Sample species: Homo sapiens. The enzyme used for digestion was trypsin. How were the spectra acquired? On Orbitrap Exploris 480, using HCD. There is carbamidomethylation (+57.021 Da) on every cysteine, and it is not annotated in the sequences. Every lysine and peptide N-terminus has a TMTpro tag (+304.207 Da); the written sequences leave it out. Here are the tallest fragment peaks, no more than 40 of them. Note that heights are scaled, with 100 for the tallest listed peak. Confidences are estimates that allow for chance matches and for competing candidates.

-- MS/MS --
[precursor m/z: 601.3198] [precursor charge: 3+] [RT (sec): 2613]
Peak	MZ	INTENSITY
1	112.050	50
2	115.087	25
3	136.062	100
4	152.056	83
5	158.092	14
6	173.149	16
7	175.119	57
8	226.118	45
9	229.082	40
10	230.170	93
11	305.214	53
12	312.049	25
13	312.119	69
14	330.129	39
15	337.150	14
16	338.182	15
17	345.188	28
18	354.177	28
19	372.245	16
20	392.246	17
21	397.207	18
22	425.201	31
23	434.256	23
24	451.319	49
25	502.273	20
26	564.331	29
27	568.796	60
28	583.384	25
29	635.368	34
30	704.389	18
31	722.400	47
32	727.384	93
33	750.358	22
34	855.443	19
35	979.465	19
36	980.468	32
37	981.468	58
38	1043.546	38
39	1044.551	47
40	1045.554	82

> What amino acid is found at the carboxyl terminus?
Arginine (R).

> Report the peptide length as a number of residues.
It contains 14 residues.

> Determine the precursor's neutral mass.
1800.938 Da, where the mass equals 3 times (m/z − 1.00728).

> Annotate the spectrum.
  158.092 y1-NH3
  175.119 y1
  305.214 intact tag
  354.177 PQQ internal
  392.246 b1
  502.273 y4
  564.331 b3
  635.368 b4
  704.389 b5-H2O
  722.400 b5
  727.384 y6
  855.443 y7

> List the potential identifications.
SATASPQQPQAQQR - 0.99

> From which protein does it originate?
Isoform 4 of Sorbin and SH3 domain-containing protein 1 (SORBS1, Q9BX66-4), residues 599 to 612; the same sequence is also encoded elsewhere (other genes: 3).

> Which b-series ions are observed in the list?
b1, b3, b4 and b5.

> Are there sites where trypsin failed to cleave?
There are none.

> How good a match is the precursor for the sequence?
By calculation the m/z is 601.3207, which means an error of -1.5 ppm.